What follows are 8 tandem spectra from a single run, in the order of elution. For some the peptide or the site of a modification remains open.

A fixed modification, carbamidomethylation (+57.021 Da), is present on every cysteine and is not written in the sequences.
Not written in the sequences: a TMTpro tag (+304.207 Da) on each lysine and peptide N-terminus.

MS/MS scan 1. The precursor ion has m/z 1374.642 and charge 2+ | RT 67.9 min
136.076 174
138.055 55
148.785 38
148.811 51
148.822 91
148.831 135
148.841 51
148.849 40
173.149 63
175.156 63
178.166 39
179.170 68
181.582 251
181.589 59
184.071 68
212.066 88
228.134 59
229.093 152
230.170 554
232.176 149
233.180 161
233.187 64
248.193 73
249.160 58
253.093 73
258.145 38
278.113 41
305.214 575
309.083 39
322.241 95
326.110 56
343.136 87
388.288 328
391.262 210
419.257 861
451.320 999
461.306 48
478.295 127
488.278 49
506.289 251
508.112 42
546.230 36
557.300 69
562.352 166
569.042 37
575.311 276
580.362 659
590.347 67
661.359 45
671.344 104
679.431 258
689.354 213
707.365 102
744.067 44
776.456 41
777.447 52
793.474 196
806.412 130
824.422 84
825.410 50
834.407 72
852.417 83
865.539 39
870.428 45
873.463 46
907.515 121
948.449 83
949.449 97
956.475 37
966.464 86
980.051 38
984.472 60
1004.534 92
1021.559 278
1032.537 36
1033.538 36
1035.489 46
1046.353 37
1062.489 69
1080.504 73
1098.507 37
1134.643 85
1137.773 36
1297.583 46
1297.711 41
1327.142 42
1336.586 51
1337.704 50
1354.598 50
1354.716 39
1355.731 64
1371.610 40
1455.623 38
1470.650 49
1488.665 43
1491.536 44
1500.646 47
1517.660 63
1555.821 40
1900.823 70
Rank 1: NSSNYNNS(+79.97)EGYINNNVEK
Certainty: near certain, 98%
Formula: C100[13C]14H177N28[15N]4O44P
Annotation: 136.076 = imm(Y) | 228.134 = internal IN | 229.093 = internal NN | 278.113 = internal NY | 305.214 = intact tag | 343.136 = internal NNN | 391.262 = a1 | 419.257 = b1 | 451.320 = y1 | 478.295 = a2 | 488.278 = b2-H2O | 506.289 = b2 | 562.352 = y2-H2O | 575.311 = b3-H2O | 580.362 = y2 | 679.431 = y3 | 689.354 = b4-H2O | 707.365 = b4 | 793.474 = y4 | 852.417 = b5-H2O | 870.428 = b5 | 907.515 = y5 | 956.475 = a6 | 966.464 = b6-H2O | 984.472 = b6 | 1004.534 = y6-NH3 | 1021.559 = y6 | 1080.504 = b7-H2O | 1098.507 = b7 | 1134.643 = y7 | 1297.711 = y8 | 1337.704 = y9-NH3 | 1354.716 = y9 | 1355.731 = y9 iso1

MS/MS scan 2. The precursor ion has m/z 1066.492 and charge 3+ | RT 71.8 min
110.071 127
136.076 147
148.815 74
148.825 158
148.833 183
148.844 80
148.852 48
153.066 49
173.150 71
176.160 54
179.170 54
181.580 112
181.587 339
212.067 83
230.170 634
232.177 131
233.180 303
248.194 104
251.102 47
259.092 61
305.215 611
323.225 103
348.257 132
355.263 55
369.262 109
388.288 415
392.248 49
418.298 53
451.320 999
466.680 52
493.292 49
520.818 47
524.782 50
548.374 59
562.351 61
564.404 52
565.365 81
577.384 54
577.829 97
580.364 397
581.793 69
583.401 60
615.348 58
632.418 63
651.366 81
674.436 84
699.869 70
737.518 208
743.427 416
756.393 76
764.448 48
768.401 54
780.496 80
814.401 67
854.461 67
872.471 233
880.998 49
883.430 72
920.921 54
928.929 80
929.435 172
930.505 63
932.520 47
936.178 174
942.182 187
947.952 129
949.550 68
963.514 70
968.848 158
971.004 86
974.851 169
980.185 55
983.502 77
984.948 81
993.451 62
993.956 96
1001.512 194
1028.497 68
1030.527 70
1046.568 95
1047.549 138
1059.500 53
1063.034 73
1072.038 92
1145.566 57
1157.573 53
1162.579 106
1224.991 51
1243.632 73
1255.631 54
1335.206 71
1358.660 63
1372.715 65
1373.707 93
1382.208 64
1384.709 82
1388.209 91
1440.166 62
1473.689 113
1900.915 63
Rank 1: KTSCS(+79.97)ENNDDDEIEEYEK
Certainty: likely, 65%
Alternative assignments: KTS(+79.97)CSENNDDDEIEEYEK, long shot, 25%
Too few site-determining ions to place the modification firmly.
Annotation (best match): 136.076 = imm(Y) | 305.215 = intact tag | 369.262 = b1(2+) | 451.320 = y1 | 562.351 = y2-H2O | 577.829 = b5-H3PO4(2+) | 580.364 = y2 | 737.518 = b1 | 743.427 = y3 | 756.393 = b8-H3PO4(2+) | 854.461 = y4-H2O | 872.471 = y4 | 928.929 = b11-H3PO4(2+) | 929.435 = b11-H3PO4(2+) iso1 | 983.502 = y5-H2O | 993.451 = b12-H3PO4(2+) | 993.956 = b12-H3PO4(2+) iso1 | 1001.512 = y5 | 1243.632 = y7 | 1358.660 = y8 | 1473.689 = y9

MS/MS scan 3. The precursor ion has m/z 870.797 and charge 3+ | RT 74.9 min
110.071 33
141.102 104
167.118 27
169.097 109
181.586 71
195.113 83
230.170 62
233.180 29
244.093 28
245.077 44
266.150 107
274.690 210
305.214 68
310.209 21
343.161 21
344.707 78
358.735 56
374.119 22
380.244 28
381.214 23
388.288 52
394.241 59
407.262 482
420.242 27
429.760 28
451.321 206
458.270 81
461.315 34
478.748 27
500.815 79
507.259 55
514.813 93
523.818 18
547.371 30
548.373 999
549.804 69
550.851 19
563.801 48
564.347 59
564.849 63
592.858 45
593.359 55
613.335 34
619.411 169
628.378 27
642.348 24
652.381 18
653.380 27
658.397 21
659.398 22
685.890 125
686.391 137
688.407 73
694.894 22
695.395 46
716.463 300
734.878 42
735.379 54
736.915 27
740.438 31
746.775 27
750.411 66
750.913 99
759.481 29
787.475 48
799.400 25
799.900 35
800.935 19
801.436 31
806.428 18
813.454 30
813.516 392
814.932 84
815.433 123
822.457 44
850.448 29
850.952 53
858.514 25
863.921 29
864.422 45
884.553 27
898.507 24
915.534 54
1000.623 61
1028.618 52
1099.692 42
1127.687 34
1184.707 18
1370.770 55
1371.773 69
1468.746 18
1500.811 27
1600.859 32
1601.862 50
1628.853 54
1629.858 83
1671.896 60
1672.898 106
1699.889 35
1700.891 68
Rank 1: RSAS(+79.97)VAGIVGADEEAPPAPK
Certainty: likely, 65%
Alternative assignments: RS(+79.97)ASVAGIVGADEEAPPAPK, long shot, 30%
Too few site-determining ions to place the modification firmly.
Annotation (best match): 141.102 = internal AP-CO | 167.118 = internal PP-CO | 169.097 = internal AP | 195.113 = internal PP | 244.093 = internal GAD | 245.077 = internal DE | 266.150 = internal APP | 274.690 = y2(2+) | 305.214 = intact tag | 310.209 = y3(2+) | 343.161 = internal VGAD | 344.707 = b4-H3PO4(2+) | 358.735 = y4(2+) | 374.119 = internal DEE | 394.241 = b5-H3PO4(2+) | 407.262 = y5(2+) | 429.760 = b6-H3PO4(2+) | 451.321 = y1 | 458.270 = b7-H3PO4(2+) | 461.315 = b1 | 478.748 = b6(2+) | 507.259 = b7(2+) | 514.813 = b8-H3PO4(2+) | 548.373 = y2 | 563.801 = b8(2+) | 564.347 = b9-H3PO4(2+) | 564.849 = b9-H3PO4(2+) iso1 | 592.858 = b10-H3PO4(2+) | 593.359 = b10-H3PO4(2+) iso1 | 613.335 = b9(2+) | 619.411 = y3 | 628.378 = b11-H3PO4(2+) | 685.890 = b12-H3PO4(2+) | 686.391 = b12-H3PO4(2+) iso1 | 688.407 = b4-H3PO4 | 716.463 = y4 | 734.878 = b12(2+) | 735.379 = b12(2+) iso1 | 750.411 = b13-H3PO4(2+) | 750.913 = b13-H3PO4(2+) iso1 | 787.475 = b5-H3PO4 | 799.400 = b13(2+) | 799.900 = b13(2+) iso1 | 813.516 = y5 | 814.932 = b14-H3PO4(2+) | 815.433 = b14-H3PO4(2+) iso1 | 850.448 = b15-H3PO4(2+) | 850.952 = b15-H3PO4(2+) iso1 | 858.514 = b6-H3PO4 | 863.921 = b14(2+) | 864.422 = b14(2+) iso1 | 884.553 = y6 | 915.534 = b7-H3PO4 | 1028.618 = b8-H3PO4 | 1127.687 = b9-H3PO4 | 1184.707 = b10-H3PO4 | 1370.770 = b12-H3PO4 | 1371.773 = b12-H3PO4 iso1 | 1468.746 = b12 | 1628.853 = b14-H3PO4 | 1629.858 = b14-H3PO4 iso1 | 1699.889 = b15-H3PO4 | 1700.891 = b15-H3PO4 iso1

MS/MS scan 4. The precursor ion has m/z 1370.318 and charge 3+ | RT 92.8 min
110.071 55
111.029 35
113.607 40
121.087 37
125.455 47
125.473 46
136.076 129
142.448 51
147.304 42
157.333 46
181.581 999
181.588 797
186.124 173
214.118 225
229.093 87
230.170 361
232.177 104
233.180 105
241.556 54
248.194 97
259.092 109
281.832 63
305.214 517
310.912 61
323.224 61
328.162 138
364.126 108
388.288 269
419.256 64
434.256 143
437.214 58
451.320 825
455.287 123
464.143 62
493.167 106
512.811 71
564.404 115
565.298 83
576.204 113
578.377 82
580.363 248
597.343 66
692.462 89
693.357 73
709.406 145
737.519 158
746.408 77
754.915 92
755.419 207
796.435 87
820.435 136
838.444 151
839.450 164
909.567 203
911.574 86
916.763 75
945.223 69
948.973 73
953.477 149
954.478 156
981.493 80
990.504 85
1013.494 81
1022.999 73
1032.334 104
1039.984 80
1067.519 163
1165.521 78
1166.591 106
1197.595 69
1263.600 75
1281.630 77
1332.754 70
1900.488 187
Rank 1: KGDNTS(+79.97)LSDM(+15.99)EEEYVNVNVNVNDEEEK
Certainty: toss-up, 60%
Alternative assignments: KGDNT(+79.97)SLSDM(+15.99)EEEYVNVNVNVNDEEEK, long shot, 25%; another sequence or form, long shot, 15%
Too few site-determining ions to place the modification firmly.
Annotation (best match): 136.076 = imm(Y) | 305.214 = intact tag | 328.162 = internal NVN | 451.320 = y1 | 455.287 = b3(2+) | 580.363 = y2 | 597.343 = b6-H3PO4(2+) | 709.406 = y3 | 737.519 = b1 | 754.915 = b9-H3PO4(2+) | 820.435 = y4-H2O | 838.444 = y4 | 909.567 = b3 | 953.477 = y5 | 954.478 = y5 iso1 | 1067.519 = y6 | 1166.591 = y7 | 1263.600 = y8-NH3

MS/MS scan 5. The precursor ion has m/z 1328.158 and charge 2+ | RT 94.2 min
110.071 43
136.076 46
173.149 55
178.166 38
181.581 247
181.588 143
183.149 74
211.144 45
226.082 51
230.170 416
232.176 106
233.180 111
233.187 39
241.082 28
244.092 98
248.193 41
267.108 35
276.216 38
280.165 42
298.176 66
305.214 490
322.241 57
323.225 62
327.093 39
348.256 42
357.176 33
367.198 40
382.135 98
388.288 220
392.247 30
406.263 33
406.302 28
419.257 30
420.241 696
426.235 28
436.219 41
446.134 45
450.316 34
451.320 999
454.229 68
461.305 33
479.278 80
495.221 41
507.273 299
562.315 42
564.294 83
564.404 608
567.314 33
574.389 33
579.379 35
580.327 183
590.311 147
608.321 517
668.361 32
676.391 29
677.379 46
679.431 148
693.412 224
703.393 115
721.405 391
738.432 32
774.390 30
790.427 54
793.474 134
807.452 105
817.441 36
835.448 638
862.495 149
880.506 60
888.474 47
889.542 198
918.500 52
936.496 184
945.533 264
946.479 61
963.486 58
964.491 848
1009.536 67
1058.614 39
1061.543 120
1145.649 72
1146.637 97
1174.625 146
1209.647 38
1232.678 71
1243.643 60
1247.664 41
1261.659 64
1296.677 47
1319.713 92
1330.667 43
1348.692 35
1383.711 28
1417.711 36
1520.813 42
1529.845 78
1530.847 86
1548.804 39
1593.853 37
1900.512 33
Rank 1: DSTLNEPISSSLM(+15.99)S(+79.97)NDIK
Certainty: very likely, 90%
Alternative assignments: DSTLNEPISSS(+79.97)LM(+15.99)SNDIK, long shot, 5%
Too few site-determining ions to place the modification firmly.
Formula: C96[13C]14H186N23[15N]4O43PS
Annotation (best match): 183.149 = internal PI-CO | 211.144 = internal PI | 226.082 = internal NE-H2O | 244.092 = internal NE | 280.165 = internal PIS-H2O | 298.176 = internal PIS | 305.214 = intact tag | 357.176 = internal LNE | 392.247 = a1 | 420.241 = b1 | 451.320 = y1 | 454.229 = internal LNEP | 479.278 = a2 | 507.273 = b2 | 564.404 = y2 | 580.327 = a3 | 590.311 = b3-H2O | 608.321 = b3 | 679.431 = y3 | 693.412 = a4 | 703.393 = b4-H2O | 721.405 = b4 | 793.474 = y4 | 807.452 = a5 | 817.441 = b5-H2O | 835.448 = b5 | 862.495 = y5-H3PO4 | 936.496 = a6 | 946.479 = b6-H2O | 964.491 = b6 | 1009.536 = y6-H3PO4 | 1061.543 = b7 | 1146.637 = a8 | 1174.625 = b8 | 1209.647 = y8-H3PO4 | 1243.643 = b9-H2O | 1261.659 = b9 | 1296.677 = y9-H3PO4 | 1348.692 = b10 | 1383.711 = y10-H3PO4 | 1417.711 = b11-H2O | 1520.813 = a12 | 1548.804 = b12 | 1593.853 = y12-H3PO4

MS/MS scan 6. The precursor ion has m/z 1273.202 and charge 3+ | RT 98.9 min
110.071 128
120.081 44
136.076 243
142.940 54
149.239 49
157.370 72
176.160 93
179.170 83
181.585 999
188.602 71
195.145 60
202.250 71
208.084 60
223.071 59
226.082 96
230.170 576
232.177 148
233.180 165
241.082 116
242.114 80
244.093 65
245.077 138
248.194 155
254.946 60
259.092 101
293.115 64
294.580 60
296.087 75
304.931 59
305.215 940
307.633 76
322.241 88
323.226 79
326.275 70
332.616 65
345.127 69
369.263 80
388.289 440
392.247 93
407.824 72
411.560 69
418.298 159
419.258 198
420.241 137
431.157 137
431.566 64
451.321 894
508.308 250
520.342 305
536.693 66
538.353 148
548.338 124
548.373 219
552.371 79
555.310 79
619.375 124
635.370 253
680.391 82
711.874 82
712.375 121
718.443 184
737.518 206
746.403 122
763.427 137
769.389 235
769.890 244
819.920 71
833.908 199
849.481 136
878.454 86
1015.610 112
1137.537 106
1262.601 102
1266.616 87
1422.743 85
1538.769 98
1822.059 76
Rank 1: KYDYEDDEIESDY(+79.97)DDEEDQDS(+79.97)K
Certainty: toss-up, 50%
Alternative assignments: KYDYEDDEIES(+79.97)DYDDEEDQDS(+79.97)K, long shot, 35%
Too few site-determining ions to place the modification firmly.
Annotation (best match): 136.076 = imm(Y) | 305.215 = intact tag | 369.263 = b1(2+) | 451.321 = y1 | 508.308 = b3(2+) | 520.342 = y2-H3PO4 | 635.370 = y3-H3PO4 | 711.874 = b6(2+) | 712.375 = b6(2+) iso1 | 737.518 = b1 | 763.427 = y4-H3PO4 | 769.389 = b7(2+) | 769.890 = b7(2+) iso1 | 833.908 = b8(2+) | 878.454 = y5-H3PO4 | 1015.610 = b3 | 1422.743 = b6

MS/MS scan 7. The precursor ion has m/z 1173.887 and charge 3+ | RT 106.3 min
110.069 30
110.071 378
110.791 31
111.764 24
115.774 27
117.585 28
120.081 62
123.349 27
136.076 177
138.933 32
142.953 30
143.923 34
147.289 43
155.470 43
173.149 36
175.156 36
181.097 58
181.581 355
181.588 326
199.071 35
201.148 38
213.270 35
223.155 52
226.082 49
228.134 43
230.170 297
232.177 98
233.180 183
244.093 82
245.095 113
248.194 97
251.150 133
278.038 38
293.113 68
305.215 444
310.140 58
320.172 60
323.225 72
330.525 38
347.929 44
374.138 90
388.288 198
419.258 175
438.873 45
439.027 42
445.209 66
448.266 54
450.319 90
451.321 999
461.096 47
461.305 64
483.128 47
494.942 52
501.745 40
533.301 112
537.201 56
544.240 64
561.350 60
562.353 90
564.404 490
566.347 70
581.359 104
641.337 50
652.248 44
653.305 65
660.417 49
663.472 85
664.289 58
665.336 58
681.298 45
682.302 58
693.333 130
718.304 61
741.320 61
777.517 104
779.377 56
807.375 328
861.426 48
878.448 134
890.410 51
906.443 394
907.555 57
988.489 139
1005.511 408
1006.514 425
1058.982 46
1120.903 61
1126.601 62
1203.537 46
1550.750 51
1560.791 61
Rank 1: NNCNVVPM(+15.99)EYAHLSEYEY(+79.97)ENVIK
Certainty: long shot, 25%
Alternative assignments: NNCNVVPM(+15.99)EYAHLS(+79.97)EYEYENVIK, long shot, 25%; NNCNVVPM(+15.99)EYAHLSEY(+79.97)EYENVIK, long shot, 25%; NNCNVVPM(+15.99)EY(+79.97)AHLSEYEYENVIK, long shot, 10%
Too few site-determining ions to place the modification firmly.
Annotation (best match): 110.071 = imm(H) | 136.076 = imm(Y) | 305.215 = intact tag | 374.138 = internal PM(+15.99)E | 419.258 = b1 | 451.321 = y1 | 533.301 = b2 | 537.201 = internal PM(+15.99)EY | 564.404 = y2 | 663.472 = y3 | 665.336 = a3 | 693.333 = b3 | 777.517 = y4 | 779.377 = a4 | 807.375 = b4 | 878.448 = a5 | 906.443 = b5 | 988.489 = b6-NH3 | 1005.511 = b6 | 1006.514 = b6 iso1

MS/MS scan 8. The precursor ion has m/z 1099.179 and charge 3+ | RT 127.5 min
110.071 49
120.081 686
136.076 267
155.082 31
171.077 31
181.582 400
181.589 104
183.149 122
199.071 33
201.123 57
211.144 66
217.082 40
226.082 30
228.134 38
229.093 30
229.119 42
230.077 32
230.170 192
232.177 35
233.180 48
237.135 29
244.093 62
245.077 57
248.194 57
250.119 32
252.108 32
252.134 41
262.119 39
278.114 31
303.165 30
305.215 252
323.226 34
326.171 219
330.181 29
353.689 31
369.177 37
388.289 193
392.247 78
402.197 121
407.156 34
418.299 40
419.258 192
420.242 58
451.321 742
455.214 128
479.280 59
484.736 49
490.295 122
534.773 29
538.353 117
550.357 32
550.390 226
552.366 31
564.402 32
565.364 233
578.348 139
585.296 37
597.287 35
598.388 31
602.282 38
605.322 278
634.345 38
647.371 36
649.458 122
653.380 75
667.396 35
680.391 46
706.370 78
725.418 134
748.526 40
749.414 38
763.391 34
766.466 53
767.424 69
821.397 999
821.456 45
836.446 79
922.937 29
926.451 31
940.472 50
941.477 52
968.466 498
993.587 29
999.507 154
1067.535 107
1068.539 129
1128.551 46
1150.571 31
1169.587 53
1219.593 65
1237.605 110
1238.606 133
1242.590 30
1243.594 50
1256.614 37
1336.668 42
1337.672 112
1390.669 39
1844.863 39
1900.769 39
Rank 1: NADTDFVTSVPLDEFNEYS(+79.97)SDNK
Certainty: very likely, 95%
Formula: C128[13C]14H214N29[15N]4O54P
Annotation: 120.081 = imm(F) | 136.076 = imm(Y) | 183.149 = internal PL-CO | 199.071 = internal DT-H2O | 201.123 = internal VT | 211.144 = internal PL | 217.082 = internal DT | 226.082 = internal NE-H2O | 229.119 = internal LD | 230.077 = internal DN | 244.093 = internal NE | 245.077 = internal DE | 262.119 = internal FN | 305.215 = intact tag | 326.171 = internal PLD | 407.156 = internal NEY | 419.258 = b1 | 451.321 = y1 | 455.214 = internal PLDE | 490.295 = b2 | 565.364 = y2 | 602.282 = internal PLDEF | 605.322 = b3 | 680.391 = y3 | 706.370 = b4 | 749.414 = y4-H2O | 767.424 = y4 | 821.397 = b5 | 836.446 = y5-H3PO4 | 940.472 = a6 | 941.477 = a6 iso1 | 968.466 = b6 | 999.507 = y6-H3PO4 | 1067.535 = b7 | 1068.539 = b7 iso1 | 1128.551 = y7-H3PO4 | 1150.571 = b8-H2O | 1237.605 = b9-H2O | 1238.606 = b9-H2O iso1 | 1242.590 = y8-H3PO4 | 1336.668 = b10-H2O

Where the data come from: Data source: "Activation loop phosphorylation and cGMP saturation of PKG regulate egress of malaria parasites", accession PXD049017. Sample: Plasmodium falciparum 3D7. Recorded for this sample: strain: 3D7; material: schizonts; treatment: compound 2 for 2 h then washout for 15 min; extract: phosphopeptides (SMOAC TiO2 and Fe-NTA), high pH reversed-phase fraction; tmt mix: PKG-GFP control, pkg T695A and pkg T695E lines (rapamycin treated), 3 biological x 2 technical replicates; fraction: 4. enzyme=trypsin. Mass spectrometer Orbitrap Eclipse, fragmentation HCD.